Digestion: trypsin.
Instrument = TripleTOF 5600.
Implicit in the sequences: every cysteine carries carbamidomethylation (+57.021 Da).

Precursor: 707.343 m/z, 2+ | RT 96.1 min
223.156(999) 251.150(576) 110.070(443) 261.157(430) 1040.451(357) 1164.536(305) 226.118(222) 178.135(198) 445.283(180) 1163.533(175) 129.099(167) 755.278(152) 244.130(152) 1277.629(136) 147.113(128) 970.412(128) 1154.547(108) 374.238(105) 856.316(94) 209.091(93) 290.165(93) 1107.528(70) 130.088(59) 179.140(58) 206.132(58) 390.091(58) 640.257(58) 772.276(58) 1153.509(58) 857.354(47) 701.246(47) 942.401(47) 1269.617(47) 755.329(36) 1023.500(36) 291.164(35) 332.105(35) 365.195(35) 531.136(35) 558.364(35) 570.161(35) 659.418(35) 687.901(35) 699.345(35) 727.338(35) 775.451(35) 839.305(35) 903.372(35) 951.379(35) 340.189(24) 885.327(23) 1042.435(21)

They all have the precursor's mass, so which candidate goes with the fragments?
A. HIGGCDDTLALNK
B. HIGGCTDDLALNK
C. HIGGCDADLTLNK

A fits best. Matched b and y ions by option: 14 for A, 11 for B and 9 for C.

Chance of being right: 0.99
Identified fragments: 110.070 imm(H); 130.088 y1-NH3; 147.113 y1; 223.156 a2; 244.130 y2-NH3; 251.150 b2; 261.157 y2; 290.165 b3-H2O; 365.195 b4; 374.238 y3; 445.283 y4; 558.364 y5; 640.257 b6; 659.418 y6; 755.278 b7; 856.316 b8; 1040.451 b10; 1153.509 b11; 1163.533 y11